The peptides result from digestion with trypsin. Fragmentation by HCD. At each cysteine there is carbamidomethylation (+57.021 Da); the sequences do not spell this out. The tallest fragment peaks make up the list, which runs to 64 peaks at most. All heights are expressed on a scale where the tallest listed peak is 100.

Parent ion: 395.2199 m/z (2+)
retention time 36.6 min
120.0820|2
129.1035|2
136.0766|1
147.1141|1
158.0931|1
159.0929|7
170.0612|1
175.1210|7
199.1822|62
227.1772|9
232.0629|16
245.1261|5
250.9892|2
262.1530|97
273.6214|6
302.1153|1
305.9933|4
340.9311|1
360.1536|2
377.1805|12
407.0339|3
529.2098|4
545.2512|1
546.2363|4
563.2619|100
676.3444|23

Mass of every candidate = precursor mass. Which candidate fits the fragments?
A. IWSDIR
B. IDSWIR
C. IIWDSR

IIWDSR, choice C. How many b and y ions match? 2 for A, 2 for B and 6 for C.

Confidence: 0.99
Peak labels: 158.0931 (y_1-NH3), 159.0929 (imm. W), 175.1210 (y_1), 199.1822 (a_2), 227.1772 (b_2), 245.1261 (y_2-NH3), 262.1530 (y_2), 273.6214 (y_4-NH3^2), 302.1153 (int WD), 360.1536 (y_3-NH3), 377.1805 (y_3), 545.2512 (y_4-H2O), 546.2363 (y_4-NH3), 563.2619 (y_4), 676.3444 (y_5)